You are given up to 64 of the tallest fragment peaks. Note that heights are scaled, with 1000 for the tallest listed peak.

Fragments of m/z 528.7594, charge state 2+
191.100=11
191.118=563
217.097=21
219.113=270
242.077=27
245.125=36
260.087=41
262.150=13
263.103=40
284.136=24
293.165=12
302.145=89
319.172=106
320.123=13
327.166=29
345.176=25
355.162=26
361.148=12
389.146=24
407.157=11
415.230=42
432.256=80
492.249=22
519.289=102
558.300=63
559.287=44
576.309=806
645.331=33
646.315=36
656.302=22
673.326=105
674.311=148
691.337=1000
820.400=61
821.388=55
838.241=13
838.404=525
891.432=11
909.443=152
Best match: FAFN[Deamidated]GSLGSR
Confidence in the match: 99%
PTMs: deamidation on N4; Monoisotopic mass: 1055.5036 Da; Mass error: +0.6 ppm; Intensity explained: 93%; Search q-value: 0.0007; Taxon: Leishmania mexicana; Precursor neutral mass: 1055.504 Da; Residues the ladder does not order: S9-R10
Assigned peaks: 191.12 [a2]; 219.11 [b2]; 242.08 [N[Deamidated]GS-H2O internal]; 245.13 [y2-NH3]; 260.09 [N[Deamidated]GS internal]; 262.15 [y2]; 263.10 [FN[Deamidated] internal]; 302.15 [y3-NH3]; 319.17 [y3]; 320.12 [FN[Deamidated]G internal]; 345.18 [SLGS internal]; 407.16 [FN[Deamidated]GS internal]; 415.23 [y4-NH3]; 432.26 [y4]; 519.29 [y5]; 558.30 [y6-H2O]; 559.29 [y6-NH3]; 576.31 [y6]; 673.33 [y7-H2O]; 674.31 [y7-NH3]; 691.34 [y7]; 820.40 [y8-H2O]; 838.40 [y8]; 891.43 [y9-H2O]; 909.44 [y9]

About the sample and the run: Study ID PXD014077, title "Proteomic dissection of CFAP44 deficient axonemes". Species: Leishmania mexicana MHOM/GT/2001/U1103. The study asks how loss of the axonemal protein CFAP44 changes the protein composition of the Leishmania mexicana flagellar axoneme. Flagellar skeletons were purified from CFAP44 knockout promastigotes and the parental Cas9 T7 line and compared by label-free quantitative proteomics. Sample conditions: strain: MHOM/GT/2001/U1103 Cas9 T7; material: flagellar skeletons (axonemes) of promastigotes; genotype: parental (Cas9 T7); extract: detergent- and salt-insoluble flagellar skeleton fraction. Proteins were digested with trypsin. The instrument in this experiment was Q Exactive; ions were fragmented by HCD.